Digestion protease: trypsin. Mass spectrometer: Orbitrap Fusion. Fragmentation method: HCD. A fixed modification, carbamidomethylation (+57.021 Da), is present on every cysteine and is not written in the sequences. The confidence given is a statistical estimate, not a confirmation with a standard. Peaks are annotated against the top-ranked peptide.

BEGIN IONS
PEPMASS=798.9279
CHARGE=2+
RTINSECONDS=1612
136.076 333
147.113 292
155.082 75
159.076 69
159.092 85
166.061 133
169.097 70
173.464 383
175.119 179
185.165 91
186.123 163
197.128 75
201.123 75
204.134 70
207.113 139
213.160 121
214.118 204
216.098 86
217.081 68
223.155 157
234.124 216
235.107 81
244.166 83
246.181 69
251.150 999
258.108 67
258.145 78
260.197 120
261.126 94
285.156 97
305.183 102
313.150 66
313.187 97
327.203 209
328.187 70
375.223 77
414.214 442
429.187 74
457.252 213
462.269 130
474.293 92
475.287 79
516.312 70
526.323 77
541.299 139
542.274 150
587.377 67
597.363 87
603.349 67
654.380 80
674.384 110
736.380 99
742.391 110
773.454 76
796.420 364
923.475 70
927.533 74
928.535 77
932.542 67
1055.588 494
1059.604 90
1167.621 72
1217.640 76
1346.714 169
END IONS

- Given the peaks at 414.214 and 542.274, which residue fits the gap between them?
  It works out to 128.060, which fits glutamine (Q) (residue mass 128.059).

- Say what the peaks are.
  y1 +K 147.113
y3 +AS 305.183
y5 +GL 475.287
y6 +Q 603.349
y7 +A 674.384
y8 +V 773.454
y11 +PNA 1055.588
y13 +YQ 1346.714
y14++ +H 742.391
b2 +LH 251.150
b3 +Y 414.214
b4 +Q 542.274
b8 923.475
a2 223.155
internal AS 159.076
internal NAV 285.156
internal HYQ 429.187
immonium Y 136.076

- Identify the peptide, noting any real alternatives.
  * LHYQPNAVAQGLASK (99%)

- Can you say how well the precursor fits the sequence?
  That is an error of -0.5 ppm, since the calculated m/z is 798.9283.

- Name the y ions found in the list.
  y1, y3, y5, y6, y7, y8, y11, y13 and y14.